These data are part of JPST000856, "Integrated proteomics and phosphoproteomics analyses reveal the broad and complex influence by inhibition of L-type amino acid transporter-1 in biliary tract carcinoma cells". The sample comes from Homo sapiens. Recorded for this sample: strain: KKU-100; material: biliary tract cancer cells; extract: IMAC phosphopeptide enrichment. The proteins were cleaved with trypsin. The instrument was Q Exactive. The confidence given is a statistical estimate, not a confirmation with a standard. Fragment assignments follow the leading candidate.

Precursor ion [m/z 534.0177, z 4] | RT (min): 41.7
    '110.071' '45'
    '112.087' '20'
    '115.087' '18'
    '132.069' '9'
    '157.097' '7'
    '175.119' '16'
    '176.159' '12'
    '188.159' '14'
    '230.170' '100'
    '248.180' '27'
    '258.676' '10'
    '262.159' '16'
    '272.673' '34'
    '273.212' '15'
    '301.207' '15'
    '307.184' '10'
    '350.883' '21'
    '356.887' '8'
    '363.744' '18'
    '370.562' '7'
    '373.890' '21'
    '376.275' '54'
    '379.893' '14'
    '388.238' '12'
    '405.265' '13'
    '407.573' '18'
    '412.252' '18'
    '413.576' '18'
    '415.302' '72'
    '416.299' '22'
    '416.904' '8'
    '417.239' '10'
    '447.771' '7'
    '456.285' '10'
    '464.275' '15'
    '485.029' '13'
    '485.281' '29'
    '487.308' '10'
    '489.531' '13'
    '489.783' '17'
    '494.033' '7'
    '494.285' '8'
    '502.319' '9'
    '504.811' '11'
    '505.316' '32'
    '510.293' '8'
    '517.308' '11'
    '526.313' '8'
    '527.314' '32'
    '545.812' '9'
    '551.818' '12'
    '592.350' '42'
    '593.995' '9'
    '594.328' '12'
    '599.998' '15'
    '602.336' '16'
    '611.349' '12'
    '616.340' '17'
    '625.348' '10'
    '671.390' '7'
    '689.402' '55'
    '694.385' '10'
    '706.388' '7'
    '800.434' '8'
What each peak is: 112.09 is immonium R-NH3 | 230.17 is tag ion | 272.67 is b3++ | 273.21 is a1+ | 301.21 is b1+ | 376.28 is y1+ | 388.24 is b2+ | 412.25 is b6-H3PO4++ | 447.77 is b7-H3PO4++ | 487.31 is y2-H2O+ | 505.32 is y2+ | 527.31 is b3-NH3+ | 592.35 is y3+ | 671.39 is y4-H2O+ | 689.40 is y4+ | 800.43 is y5-H2O+
Proposed sequence: [+229.1629]-ASRPLS[+79.9663]ARS[+79.9663]EPSEK[+229.1629] (confidence 0.98)
PTMs: a TMT 6/10/11-plex tag on the N-terminus, phosphorylation on S6, phosphorylation on S9 and a TMT 6/10/11-plex tag on K14; Elemental formula: C78[13C]8H149N23[15N]2O33P2; Calculated monoisotopic mass: 2132.0434 Da; Error: -0.8 ppm; Explained intensity: 39%; Backbone bonds with an ion: 7 of 13; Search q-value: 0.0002; Source protein: Microtubule-associated protein 1S (MAP1S, Q66K74); Residues: 895-908; Protein's organism: Homo sapiens